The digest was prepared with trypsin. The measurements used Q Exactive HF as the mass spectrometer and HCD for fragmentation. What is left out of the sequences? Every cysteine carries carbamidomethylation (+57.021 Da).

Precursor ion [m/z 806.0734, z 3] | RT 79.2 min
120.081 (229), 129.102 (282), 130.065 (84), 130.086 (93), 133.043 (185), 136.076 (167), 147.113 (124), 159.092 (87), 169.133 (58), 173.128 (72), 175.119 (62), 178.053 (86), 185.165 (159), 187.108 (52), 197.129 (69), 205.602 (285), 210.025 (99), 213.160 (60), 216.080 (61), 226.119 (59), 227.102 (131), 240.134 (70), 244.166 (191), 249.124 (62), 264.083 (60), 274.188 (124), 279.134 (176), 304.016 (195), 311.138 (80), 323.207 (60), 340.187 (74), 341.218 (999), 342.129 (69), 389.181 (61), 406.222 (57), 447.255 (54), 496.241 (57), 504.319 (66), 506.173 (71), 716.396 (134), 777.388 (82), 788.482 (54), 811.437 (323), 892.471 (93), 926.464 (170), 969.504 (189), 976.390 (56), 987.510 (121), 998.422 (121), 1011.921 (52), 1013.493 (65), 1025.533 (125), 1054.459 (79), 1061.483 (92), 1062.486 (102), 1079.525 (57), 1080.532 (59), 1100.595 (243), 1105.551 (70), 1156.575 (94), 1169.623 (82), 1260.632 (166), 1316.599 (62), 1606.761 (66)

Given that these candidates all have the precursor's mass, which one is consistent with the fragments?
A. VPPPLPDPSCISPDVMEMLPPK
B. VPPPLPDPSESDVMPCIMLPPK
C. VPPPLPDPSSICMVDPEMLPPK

The answer is C.

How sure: 0.99
Fragment assignments:
ion	m/z
y(1)-H2O	129.102
y(1)-NH3	130.086
C(cam) immonium	133.043
y(1)	147.113
a(2)	169.133
b(2)	197.129
internal PE	227.102
y(2)	244.166
y(3)-H2O	323.207
y(3)	341.218
internal DPE	342.129
y(7)(2+)	406.222
b(5)	504.319
internal CMVD	506.173
b(7)	716.396
y(7)	811.437
y(8)	926.464
b(10)-H2O	969.504
b(10)	987.510
y(18)(2+)	1013.493
y(9)	1025.533
b(11)	1100.595
y(10)	1156.575
b(12)	1260.632
y(11)	1316.599